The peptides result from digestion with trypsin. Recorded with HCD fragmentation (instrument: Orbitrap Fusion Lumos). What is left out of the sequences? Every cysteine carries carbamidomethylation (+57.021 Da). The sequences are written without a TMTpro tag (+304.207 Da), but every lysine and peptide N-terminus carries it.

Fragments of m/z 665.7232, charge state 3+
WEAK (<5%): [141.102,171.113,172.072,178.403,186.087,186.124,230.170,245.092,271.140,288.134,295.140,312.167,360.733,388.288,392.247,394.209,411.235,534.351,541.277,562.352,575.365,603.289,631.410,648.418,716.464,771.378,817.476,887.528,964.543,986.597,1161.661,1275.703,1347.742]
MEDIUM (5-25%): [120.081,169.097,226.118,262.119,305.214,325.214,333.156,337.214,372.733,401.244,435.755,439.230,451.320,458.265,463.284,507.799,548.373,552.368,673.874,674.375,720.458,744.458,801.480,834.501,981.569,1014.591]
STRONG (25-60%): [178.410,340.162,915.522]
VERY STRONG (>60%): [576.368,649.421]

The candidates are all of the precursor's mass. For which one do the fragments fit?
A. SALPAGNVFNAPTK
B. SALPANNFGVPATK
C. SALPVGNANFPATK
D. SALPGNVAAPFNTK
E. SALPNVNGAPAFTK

Candidate A: SALPAGNVFNAPTK.

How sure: 0.99
Interpreted peaks: {"b3+": 576.37, "y3+": 649.42, "b7+": 915.52, "int. PAGN": 340.16, "y1+": 451.32, "y2+": 552.37, "y3++": 325.21, "b2+": 463.28, "b6+": 801.48, "y4+": 720.46, "b5+": 744.46, "y5+": 834.50, "b8+": 1014.59, "int. FN": 262.12, "int. PAG": 226.12, "a3+": 548.37, "y6+": 981.57, "int. FNA": 333.16, "int. PAGNV": 439.23, "imm F": 120.08, "int. PA": 169.10, "tag ion": 305.21, "y6-NH3+": 964.54, "y5-NH3+": 817.48, "b1+": 392.25, "int. PA-CO": 141.10, "y3-H2O+": 631.41, "a8+": 986.60, "a7+": 887.53, "int. NA": 186.09, "b9+": 1161.66, "y4++": 360.73, "int. GN": 172.07, "b10+": 1275.70, "int. GNV": 271.14, "a5+": 716.46}